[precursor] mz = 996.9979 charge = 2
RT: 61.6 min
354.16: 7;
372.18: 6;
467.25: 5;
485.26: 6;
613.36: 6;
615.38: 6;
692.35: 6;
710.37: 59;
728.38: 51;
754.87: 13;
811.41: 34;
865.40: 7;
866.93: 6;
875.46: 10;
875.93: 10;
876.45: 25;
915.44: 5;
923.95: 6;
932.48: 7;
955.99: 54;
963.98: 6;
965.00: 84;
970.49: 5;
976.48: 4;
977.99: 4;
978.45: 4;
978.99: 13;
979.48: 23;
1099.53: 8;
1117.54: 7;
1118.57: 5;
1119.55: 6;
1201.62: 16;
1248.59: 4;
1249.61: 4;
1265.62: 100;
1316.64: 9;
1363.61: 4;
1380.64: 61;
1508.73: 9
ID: EIELKDPYENM(ox)GAQLVK, 99%
Chemical formula: C87H141N21O30S
Calculated monoisotopic mass: 1991.9874 Da
Precursor mass error: -3.1 ppm
Bonds covered: 9 of 16
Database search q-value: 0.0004
Precursor neutral mass: 1991.981 Da
Order taken from the database: P7-E9, N10-M11, G12-V16
Fragment annotation:
354.16: 7 = b3-H2O;
372.18: 6 = b3;
467.25: 5 = b4-H2O;
485.26: 6 = b4;
613.36: 6 = b5;
615.38: 6 = y6;
692.35: 6 = none;
710.37: 59 = b6-H2O;
728.38: 51 = b6;
754.87: 13 = y13 2+;
811.41: 34 = y14 2+;
865.40: 7 = b15-H2O 2+;
866.93: 6 = y15-H2O 2+;
875.46: 10 = none;
875.93: 10 = y15 2+;
876.45: 25 = y8;
915.44: 5 = b16-NH3 2+;
923.95: 6 = b16 2+;
932.48: 7 = y16 2+;
955.99: 54 = none;
963.98: 6 = none;
965.00: 84 = p-CH4SO 2+;
970.49: 5 = b8-H2O;
976.48: 4 = none;
977.99: 4 = none;
978.45: 4 = none;
978.99: 13 = none;
979.48: 23 = none;
1099.53: 8 = b9-H2O;
1117.54: 7 = b9;
1118.57: 5 = none;
1119.55: 6 = none;
1201.62: 16 = y11-CH4SO;
1248.59: 4 = y11-NH3;
1249.61: 4 = none;
1265.62: 100 = y11;
1316.64: 9 = y12-CH4SO;
1363.61: 4 = y12-NH3;
1380.64: 61 = y12;
1508.73: 9 = y13

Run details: The digestion used trypsin. Acquired on LTQ Orbitrap Velos with CID.